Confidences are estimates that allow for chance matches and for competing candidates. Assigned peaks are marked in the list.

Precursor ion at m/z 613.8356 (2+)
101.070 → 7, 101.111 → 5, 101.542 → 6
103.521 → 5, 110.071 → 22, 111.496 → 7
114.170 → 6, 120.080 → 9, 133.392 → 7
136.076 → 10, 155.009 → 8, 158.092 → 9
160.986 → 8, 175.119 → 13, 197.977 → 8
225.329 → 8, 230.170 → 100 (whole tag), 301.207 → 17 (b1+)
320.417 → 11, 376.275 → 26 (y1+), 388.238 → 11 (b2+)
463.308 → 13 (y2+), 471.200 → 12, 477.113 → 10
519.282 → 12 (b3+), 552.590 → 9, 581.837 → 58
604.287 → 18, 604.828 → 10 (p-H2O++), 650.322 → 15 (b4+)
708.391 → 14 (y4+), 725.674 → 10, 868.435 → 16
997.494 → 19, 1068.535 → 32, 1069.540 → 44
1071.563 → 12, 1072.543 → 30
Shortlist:
1) [TMT6plex]-ASMMNSK[TMT6plex], 99%
Mods: a TMT 6/10/11-plex tag on the N-terminus and a TMT 6/10/11-plex tag on K7; Molecular formula: C45[13C]8H93N11[15N]2O15S2; Theoretical neutral mass: 1225.6565 Da; Error: +0.2 ppm; Intensity explained: 34%; Cleavages seen: 6 of 6; From protein: Serpin domain-containing protein (SERPING1, A0ABI7Y7Z6); Taxon: Felis catus

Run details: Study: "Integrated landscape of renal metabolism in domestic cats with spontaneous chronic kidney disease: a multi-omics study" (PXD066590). The sample was sourced from Felis catus. Conditions of this sample: material: kidney cortex. Proteolytic enzyme: trypsin. Instrument: Orbitrap Fusion Lumos.